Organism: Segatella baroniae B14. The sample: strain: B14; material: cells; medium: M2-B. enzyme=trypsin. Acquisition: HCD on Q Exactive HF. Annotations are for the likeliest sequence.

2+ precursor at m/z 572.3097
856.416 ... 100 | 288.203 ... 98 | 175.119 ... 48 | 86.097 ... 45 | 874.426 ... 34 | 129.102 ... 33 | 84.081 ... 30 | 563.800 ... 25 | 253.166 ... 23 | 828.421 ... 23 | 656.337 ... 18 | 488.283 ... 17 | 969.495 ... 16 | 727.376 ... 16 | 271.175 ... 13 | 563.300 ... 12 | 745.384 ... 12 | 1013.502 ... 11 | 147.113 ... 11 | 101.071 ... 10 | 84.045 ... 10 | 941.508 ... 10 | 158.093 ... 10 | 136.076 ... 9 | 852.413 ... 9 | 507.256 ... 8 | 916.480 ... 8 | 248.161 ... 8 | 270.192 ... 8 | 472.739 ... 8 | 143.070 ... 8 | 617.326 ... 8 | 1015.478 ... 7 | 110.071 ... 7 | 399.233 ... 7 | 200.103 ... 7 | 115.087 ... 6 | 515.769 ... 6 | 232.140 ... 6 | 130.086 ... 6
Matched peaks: 175.119 (y1); 288.203 (y2); 488.283 (y4); 617.326 (y5); 745.384 (y6); 874.426 (y7); 515.769 (y8 2+); 270.192 (b2); 399.233 (b3); 656.337 (b5); 727.376 (b6); 856.416 (b7); 969.495 (b8); 158.093 (y1-NH3); 271.175 (y2-NH3); 1013.502 (y8-NH3); 507.256 (y8-NH3 2+); 253.166 (b2-NH3); 828.421 (a7); 941.508 (a8); 563.300 (parent-H2O 2+); 563.800 (parent-NH3 2+); 84.045 (imm. E-H2O); 86.097 (imm. L/I); 101.071 (imm. Q)
Potential peptides:
  IREQEAELR (99%)
Mods: none
Elemental formula: C47H82N16O17
Share of listed intensity explained: 78%
Bonds covered: 8 of 8
Protein: Putative peptidase, M23/M37 family (PBR_2358, D8DU83)
Position in protein: 66-74